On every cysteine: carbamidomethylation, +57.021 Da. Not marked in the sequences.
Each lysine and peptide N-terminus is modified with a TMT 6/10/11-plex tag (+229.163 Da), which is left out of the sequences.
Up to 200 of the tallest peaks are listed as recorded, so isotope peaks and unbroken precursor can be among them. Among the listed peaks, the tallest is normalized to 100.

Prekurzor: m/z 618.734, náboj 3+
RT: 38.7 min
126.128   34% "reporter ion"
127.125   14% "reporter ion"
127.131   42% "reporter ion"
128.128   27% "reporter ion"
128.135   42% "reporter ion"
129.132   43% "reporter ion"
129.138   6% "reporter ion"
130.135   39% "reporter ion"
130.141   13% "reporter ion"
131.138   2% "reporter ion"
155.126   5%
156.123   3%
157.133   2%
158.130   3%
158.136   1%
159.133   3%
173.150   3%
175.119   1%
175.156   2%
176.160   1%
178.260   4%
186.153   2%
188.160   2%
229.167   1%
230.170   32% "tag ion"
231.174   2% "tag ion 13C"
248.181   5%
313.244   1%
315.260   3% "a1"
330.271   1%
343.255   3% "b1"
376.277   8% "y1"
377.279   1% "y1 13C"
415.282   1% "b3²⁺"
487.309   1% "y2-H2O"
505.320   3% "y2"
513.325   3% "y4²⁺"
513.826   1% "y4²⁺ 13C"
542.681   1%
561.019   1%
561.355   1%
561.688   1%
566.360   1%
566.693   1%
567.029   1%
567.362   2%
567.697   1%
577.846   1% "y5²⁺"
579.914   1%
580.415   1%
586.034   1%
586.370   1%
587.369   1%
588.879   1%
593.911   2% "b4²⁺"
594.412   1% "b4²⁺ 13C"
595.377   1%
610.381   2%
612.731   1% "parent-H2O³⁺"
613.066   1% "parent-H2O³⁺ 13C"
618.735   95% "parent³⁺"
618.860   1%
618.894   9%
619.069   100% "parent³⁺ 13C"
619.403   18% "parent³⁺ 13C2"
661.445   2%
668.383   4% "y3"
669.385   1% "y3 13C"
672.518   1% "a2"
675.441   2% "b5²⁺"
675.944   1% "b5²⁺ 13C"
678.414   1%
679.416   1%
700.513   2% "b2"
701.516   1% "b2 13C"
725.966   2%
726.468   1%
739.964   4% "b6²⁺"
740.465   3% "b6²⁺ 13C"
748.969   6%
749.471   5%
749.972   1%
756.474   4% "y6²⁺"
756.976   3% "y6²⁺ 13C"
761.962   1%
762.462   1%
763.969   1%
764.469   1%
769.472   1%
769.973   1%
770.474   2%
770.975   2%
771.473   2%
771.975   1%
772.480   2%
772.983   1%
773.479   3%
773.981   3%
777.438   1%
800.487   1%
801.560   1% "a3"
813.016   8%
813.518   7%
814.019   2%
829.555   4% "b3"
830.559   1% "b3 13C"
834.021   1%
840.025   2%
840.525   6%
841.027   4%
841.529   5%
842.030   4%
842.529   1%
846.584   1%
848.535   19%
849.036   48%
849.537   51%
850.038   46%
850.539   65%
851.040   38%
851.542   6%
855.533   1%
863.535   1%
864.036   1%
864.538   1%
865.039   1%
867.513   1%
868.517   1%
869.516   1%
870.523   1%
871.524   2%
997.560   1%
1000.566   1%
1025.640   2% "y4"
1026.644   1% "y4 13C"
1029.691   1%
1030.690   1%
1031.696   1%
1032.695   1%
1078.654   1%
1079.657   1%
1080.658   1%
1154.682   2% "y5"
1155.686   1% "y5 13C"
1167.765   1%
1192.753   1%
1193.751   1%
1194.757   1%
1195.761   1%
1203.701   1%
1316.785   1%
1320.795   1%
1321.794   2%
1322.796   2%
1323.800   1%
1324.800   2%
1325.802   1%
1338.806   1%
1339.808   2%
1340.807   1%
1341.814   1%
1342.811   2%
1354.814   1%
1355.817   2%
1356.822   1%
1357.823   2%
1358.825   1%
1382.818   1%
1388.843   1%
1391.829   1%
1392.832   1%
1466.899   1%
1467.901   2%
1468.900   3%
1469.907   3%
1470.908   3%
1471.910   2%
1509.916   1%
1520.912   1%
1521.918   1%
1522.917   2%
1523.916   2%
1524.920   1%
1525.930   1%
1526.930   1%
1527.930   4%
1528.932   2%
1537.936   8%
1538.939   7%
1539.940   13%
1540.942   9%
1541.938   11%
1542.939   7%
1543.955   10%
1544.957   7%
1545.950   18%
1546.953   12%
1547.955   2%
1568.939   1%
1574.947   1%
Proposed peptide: LKEKYEK
Confidence: high, 90%
Mods: only the fixed ones
Formula: C75[13C]16H152N14[15N]4O21
Theoretical neutral mass: 1853.1798 Da
Explained intensity: 49%
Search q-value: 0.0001
Precursor neutral mass: 1853.180 Da

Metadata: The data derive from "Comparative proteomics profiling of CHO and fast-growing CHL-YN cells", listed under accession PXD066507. The sample was prepared from Cricetulus griseus. The study compares the proteomes of antibody-producing Chinese hamster lung (CHL-YN) cells, antibody-producing CHO-K1 cells and Chinese hamster lung tissue. The aim is to find which features of the fast-growing CHL-YN host come from the tissue and which are unique to the cell line. Biological triplicates of each group were TMT10plex-labelled, pooled and fractionated into 24 fractions, so each run holds all groups. Proteolysis was carried out with trypsin. Run on Orbitrap Fusion Lumos, fragmented with HCD.